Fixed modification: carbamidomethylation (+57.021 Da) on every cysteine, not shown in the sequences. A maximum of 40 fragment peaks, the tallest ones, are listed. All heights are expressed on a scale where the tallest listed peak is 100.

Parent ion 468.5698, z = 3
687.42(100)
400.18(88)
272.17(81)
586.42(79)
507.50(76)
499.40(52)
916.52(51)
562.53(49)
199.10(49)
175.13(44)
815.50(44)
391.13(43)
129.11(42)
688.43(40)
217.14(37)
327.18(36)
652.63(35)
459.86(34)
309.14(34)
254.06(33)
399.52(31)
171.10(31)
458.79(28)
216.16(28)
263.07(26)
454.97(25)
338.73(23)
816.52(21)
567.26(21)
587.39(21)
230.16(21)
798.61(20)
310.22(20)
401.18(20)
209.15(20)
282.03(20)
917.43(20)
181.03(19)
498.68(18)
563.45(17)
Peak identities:
- y1, 175.13
- y2, 272.17
- y3, 400.18
- y4, 499.40
- y5, 586.42
- y6, 687.42
- y6+++, 230.16
- y7, 815.50
- y8, 916.52
- y8++, 458.79
- y9++, 507.50
- y9+++, 338.73
- b2, 263.07
- b3, 391.13
- b10++, 567.26
- y3 isotope, 401.18
- y5 isotope, 587.39
- y6 isotope, 688.43
- y7 isotope, 816.52
- y8 isotope, 917.43
Candidate sequences:
1. M[+15.9949]DQPTQTSVKPR - 99%
Error: +0.1 ppm | Share of listed intensity explained: 60%

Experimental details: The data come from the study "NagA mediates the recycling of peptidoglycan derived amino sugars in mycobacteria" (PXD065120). Species: Mycolicibacterium smegmatis. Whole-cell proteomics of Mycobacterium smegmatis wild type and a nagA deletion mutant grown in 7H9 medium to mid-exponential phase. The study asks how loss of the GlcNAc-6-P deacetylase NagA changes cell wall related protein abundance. Experimental condition: material: whole cells; medium: Middlebrook 7H9; time: mid-exponential phase (OD600 0.8); genotype: nagA deletion mutant. Enzymatic digestion was performed using trypsin. Spectra from Orbitrap Fusion. The fragment scans are low resolution (about ±0.5 m/z).